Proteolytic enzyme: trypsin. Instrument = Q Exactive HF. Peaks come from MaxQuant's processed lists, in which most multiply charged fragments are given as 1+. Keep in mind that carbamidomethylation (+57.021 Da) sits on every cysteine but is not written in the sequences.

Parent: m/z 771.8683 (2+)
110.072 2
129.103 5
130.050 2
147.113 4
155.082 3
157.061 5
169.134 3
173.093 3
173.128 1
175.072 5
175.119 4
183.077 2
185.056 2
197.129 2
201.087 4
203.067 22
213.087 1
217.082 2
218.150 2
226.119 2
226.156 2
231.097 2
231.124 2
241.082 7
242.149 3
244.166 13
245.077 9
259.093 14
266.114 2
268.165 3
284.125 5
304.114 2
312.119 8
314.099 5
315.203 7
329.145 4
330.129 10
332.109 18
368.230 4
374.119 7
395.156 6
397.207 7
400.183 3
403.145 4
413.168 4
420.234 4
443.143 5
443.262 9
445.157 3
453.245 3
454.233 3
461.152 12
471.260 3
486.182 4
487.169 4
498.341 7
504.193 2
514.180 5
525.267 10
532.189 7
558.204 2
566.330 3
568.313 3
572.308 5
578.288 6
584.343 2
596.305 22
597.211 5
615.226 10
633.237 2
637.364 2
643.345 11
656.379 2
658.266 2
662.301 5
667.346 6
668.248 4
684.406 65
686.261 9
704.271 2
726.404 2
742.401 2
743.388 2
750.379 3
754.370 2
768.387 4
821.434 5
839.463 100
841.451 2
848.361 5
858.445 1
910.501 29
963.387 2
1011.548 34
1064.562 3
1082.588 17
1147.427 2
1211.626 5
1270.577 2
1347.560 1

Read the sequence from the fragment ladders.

A precursor at m/z 771.8683 with charge 2+ means a neutral mass of 1541.722 Da.

Beginning at water plus a proton (19.018), read the y ions from the C-terminus:
y1 147.113: +128.095 = K
y2 244.166: +97.053 = P
y3 315.203: +71.037 = A
y4 443.262: +128.059 = Q
y5 572.308: +129.046 = E
y6 643.345: +71.037 = A
y8 839.463: +196.118 = tentatively P + V, order unknown
y9 910.501: +71.038 = A
y10 1011.548: +101.047 = T
y11 1082.588: +71.040 = A
y12 1211.626: +129.038 = E
Subtracting the last y ion from MH+: 331.10 = an unread stretch

With a proton (1.007) as the starting point, the b ladder from the N-terminus reads:
b2 203.067: +202.060 = tentatively A + M, or D + S, order unknown
b3 332.109: +129.042 = E
b4 461.152: +129.043 = E
b5 532.189: +71.037 = A
b6 633.237: +101.048 = T
b7 704.271: +71.034 = A

These singly charged ions give only part of the sequence: [202.060 Da]EEATA[196.118 Da]AEQAPK.

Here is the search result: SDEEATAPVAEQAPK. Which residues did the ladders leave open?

202.060 = SD (calculated 202.059)
196.118 = PV (calculated 196.121)
Its calculated mass is 1541.721 Da, and the precursor gives 1541.722.

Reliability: 99%
What each peak is:
y1-H2O	129.103
y1	147.113
int AT-H2O	155.082
int PV-CO	169.134
int AT	173.093
a2	175.072
int EA-H2O	183.077
b2-H2O	185.056
int PV	197.129
int EA	201.087
b2	203.067
int DE-CO	217.082
y2-H2O	226.156
int EE-CO	231.097
int EE-H2O	241.082
y2	244.166
int DE	245.077
int EE	259.093
int APV	268.165
a3	304.114
int EEA-H2O	312.119
b3-H2O	314.099
y3	315.203
int AEQ	329.145
int EEA	330.129
b3	332.109
int DEE	374.119
int PVAE	397.207
int AEQA	400.183
y8^2+	420.234
b4-H2O	443.143
y4	443.262
int DEEA	445.157
b4	461.152
a5	504.193
b5-H2O	514.180
int PVAEQ	525.267
b5	532.189
y5	572.308
int PVAEQA	596.305
b6-H2O	615.226
b6	633.237
y6	643.345
b7-H2O	686.261
b7	704.271
y8	839.463
y9	910.501
y10	1011.548
y11	1082.588
y12	1211.626